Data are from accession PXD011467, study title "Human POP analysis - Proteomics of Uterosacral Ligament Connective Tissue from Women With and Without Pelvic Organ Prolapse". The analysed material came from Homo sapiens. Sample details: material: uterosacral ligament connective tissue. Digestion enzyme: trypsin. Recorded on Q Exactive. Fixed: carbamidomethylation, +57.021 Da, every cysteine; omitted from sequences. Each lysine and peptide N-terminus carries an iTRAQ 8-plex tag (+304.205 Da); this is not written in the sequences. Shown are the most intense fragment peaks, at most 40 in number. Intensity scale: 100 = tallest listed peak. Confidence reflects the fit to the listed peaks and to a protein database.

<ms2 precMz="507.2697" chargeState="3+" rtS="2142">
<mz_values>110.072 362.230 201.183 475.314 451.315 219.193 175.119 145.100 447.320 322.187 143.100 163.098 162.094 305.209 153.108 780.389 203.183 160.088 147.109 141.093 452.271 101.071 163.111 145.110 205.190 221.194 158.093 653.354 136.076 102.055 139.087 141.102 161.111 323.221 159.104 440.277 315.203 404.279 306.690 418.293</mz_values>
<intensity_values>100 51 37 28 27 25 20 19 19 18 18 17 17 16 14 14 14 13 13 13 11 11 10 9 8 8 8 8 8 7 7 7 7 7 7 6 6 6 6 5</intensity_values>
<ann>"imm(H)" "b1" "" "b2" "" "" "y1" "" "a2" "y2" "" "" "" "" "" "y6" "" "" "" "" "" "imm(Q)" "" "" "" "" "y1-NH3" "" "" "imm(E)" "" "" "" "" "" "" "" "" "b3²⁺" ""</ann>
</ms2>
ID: GLHQSIEEFR (0.90)
Theoretical neutral mass: 1518.8097 Da
Error: -14.8 ppm
Matched intensity: 44%
Backbone bonds with an ion: 6 of 9
Protein match: Plectin (PLEC, Q15149)
Organism: Homo sapiens